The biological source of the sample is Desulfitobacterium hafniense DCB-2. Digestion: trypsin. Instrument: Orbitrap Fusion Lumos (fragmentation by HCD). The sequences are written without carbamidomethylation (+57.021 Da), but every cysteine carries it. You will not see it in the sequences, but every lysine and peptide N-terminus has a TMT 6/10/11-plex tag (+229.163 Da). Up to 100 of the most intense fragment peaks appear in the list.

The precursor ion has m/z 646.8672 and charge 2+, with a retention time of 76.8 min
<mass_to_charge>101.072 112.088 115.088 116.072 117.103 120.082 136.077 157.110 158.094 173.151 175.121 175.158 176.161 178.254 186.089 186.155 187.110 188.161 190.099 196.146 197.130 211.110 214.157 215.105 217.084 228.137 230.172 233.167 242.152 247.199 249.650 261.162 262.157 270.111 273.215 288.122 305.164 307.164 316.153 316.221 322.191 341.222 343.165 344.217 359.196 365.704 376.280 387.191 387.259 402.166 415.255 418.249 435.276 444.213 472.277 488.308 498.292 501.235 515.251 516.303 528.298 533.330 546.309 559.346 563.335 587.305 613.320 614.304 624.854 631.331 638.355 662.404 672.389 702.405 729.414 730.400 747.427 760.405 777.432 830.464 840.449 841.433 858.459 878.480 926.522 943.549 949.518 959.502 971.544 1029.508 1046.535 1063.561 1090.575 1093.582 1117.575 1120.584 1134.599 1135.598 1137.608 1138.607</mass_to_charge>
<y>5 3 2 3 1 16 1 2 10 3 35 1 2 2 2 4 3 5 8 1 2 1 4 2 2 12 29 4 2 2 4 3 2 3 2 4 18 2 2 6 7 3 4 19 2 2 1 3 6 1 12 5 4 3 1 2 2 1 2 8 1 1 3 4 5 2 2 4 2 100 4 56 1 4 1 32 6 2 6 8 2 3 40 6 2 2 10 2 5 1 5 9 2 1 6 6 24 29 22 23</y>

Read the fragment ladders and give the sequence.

For precursor m/z 646.8672 and charge 2+: neutral mass 1291.720 Da.

From a start of water plus a proton (19.018), the y ions read from the C-terminal end:
y1 175.121: +156.103 = R
y2 322.191: +147.070 = F
y3 435.276: +113.085 = L/I
y4 563.335: +128.059 = Q
y5 662.404: +99.069 = V
y6 777.432: +115.028 = D
y7 878.480: +101.048 = T
y8 949.518: +71.038 = A
From the final y ion to the full peptide (MH+): 343.21 = N with the terminal +229.16

Stepping through the b ions from the N-terminus, beginning from a proton (1.007):
b1 344.217: +343.210 = N with the terminal +229.16
b2 415.255: +71.038 = A
b3 516.303: +101.048 = T
b4 631.331: +115.028 = D
b5 730.400: +99.069 = V
b6 858.459: +128.059 = Q
b7 971.544: +113.085 = L/I
MH+ less water exceeds the last b ion by 303.17, corresponding to a gap (could be F + R, in either order)

Matched to NATDVQIFR, 1291.709 Da calc. Note that the steps do not separate L from I.

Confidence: high, 99%
Annotated peaks: 175.12 [y1]; 322.19 [y2]; 435.28 [y3]; 563.34 [y4]; 662.40 [y5]; 777.43 [y6]; 878.48 [y7]; 949.52 [y8]; 344.22 [b1]; 415.26 [b2]; 516.30 [b3]; 631.33 [b4]; 730.40 [b5]; 858.46 [b6]; 971.54 [b7]; 157.11 [y1-H2O]; 158.09 [y1-NH3]; 305.16 [y2-NH3]; 418.25 [y3-NH3]; 546.31 [y4-NH3]; 760.41 [y6-NH3]; 498.29 [b3-H2O]; 613.32 [b4-H2O]; 614.30 [b4-NH3]; 840.45 [b6-H2O]; 841.43 [b6-NH3]; 316.22 [a1]; 387.26 [a2]; 488.31 [a3]; 702.41 [a5]; 830.46 [a6]; 943.55 [a7]; 638.36 [precursor-NH3^2+]; 187.11 [int. DV-CO]; 214.16 [int. QI-CO]; 215.11 [int. DV]; 217.08 [int. TD]; 228.14 [int. VQ]; 233.17 [int. IF-CO]; 242.15 [int. QI]; 261.16 [int. IF]; 270.11 [int. ATD-H2O]; 288.12 [int. ATD]; 316.15 [int. TDV]; 341.22 [int. VQI]; 343.17 [int. DVQ]; 387.19 [int. ATDV]; 444.21 [int. TDVQ]; 101.07 [Q immonium]; 112.09 [R-NH3 immonium]; 120.08 [F immonium]; 230.17 [tag ion]